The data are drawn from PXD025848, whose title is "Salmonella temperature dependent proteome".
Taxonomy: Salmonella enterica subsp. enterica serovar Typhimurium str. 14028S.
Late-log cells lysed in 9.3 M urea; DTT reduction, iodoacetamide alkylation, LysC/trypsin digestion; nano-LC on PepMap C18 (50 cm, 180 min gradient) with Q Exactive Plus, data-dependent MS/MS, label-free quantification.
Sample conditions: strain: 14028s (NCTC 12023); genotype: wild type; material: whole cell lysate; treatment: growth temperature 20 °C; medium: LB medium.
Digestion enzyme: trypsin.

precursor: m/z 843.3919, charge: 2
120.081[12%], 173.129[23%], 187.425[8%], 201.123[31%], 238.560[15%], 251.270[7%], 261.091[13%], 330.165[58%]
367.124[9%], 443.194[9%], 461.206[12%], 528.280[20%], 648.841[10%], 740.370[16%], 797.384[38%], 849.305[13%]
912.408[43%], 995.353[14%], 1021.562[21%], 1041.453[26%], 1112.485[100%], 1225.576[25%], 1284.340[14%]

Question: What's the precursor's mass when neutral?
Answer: From (m/z − 1.00728) × 2 we get 1684.769 Da.

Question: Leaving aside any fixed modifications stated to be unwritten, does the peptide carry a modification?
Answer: Yes, this peptide carries deamidation on N8.

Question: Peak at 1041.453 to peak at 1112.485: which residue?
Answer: Delta = 71.032; match: alanine (A) (residue mass 71.037).

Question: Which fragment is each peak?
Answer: imm. F (120.081) | a2 (173.129) | b2 (201.123) | int. EM (261.091) | b3 (330.165) | b4-18 (443.194) | b4 (461.206) | y4 (528.280) | y6 (740.370) | y7 (797.384) | y8 (912.408) | y9 (1041.453) | y10 (1112.485) | y11 (1225.576)

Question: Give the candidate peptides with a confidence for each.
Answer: SLEMIAEN(+0.98)GPDAFYK
Assignment confidence: 99%